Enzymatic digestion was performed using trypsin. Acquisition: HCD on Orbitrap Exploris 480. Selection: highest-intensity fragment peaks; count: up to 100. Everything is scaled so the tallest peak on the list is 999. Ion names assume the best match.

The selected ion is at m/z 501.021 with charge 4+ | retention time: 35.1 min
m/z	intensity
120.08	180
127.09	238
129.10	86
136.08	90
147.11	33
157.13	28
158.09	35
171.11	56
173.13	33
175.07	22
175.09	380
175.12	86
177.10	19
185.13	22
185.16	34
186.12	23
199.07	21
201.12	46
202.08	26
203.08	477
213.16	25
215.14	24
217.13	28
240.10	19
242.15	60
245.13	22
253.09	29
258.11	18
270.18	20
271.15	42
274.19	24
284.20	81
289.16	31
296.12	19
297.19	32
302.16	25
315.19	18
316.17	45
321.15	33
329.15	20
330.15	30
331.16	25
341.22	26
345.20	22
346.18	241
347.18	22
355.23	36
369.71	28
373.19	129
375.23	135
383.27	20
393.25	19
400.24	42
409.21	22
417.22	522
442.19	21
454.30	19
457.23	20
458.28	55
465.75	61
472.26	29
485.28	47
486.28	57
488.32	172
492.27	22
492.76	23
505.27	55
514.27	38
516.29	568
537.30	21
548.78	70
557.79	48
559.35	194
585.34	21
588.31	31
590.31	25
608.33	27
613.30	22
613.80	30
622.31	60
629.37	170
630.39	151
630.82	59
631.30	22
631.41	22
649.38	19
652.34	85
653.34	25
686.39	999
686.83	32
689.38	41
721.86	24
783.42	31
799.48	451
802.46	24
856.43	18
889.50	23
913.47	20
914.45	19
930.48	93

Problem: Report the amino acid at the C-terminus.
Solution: Arginine [R].

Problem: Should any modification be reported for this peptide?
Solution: The answer is no.

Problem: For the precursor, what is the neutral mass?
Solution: 2000.055 Da [(m/z − 1.00728) × 4].

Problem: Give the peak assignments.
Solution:
- 175.12: y1
- 274.19: y2
- 375.23: y3
- 488.32: y4
- 559.35: y5
- 630.39: y6
- 783.42: b6
- 930.48: b7
- 465.75: b7++
- 514.27: b8++
- 557.79: b9++
- 622.31: b10++
- 721.86: b12++
- 158.09: y1-NH3
- 186.12: b3-H2O++
- 457.23: b7-NH3++
- 505.27: b8-H2O++
- 548.78: b9-H2O++
- 613.30: b10-H2O++
- 613.80: b10-NH3++
- 120.08: immonium F

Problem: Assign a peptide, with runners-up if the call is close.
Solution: {"KIFHEQFPSEQAALTVR": "99%"}